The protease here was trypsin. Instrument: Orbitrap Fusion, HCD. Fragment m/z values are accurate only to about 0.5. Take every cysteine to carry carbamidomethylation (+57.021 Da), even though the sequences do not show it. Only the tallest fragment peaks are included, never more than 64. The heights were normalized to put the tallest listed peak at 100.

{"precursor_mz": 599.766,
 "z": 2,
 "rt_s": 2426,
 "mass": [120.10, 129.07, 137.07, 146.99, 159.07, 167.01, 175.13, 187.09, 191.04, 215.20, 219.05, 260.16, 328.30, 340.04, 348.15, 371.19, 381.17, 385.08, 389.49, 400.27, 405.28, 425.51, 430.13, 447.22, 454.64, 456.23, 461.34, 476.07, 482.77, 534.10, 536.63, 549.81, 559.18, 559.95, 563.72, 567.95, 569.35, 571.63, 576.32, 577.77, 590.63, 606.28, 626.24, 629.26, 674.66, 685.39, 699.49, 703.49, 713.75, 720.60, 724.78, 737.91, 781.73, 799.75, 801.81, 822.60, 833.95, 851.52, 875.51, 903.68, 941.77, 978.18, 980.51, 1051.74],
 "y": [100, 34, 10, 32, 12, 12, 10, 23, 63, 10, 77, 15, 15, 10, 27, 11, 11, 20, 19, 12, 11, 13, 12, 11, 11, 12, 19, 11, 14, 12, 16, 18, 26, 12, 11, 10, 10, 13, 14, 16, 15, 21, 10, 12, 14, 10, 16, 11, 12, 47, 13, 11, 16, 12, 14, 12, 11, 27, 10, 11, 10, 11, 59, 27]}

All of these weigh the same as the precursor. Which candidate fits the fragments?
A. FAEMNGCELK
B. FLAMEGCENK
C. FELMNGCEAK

Option: A; peptide: FAEMNGCELK. b and y ions matched in the spectrum: 10 for A, 3 for B and 5 for C.

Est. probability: 0.99
Peak labels:
y1-H2O 129.07
y1 146.99
a2 191.04
b2 219.05
y2 260.16
b3 348.15
b4-H2O 461.34
b5-NH3 576.32
y5 606.28
y6 720.60
y7 851.52
y8 980.51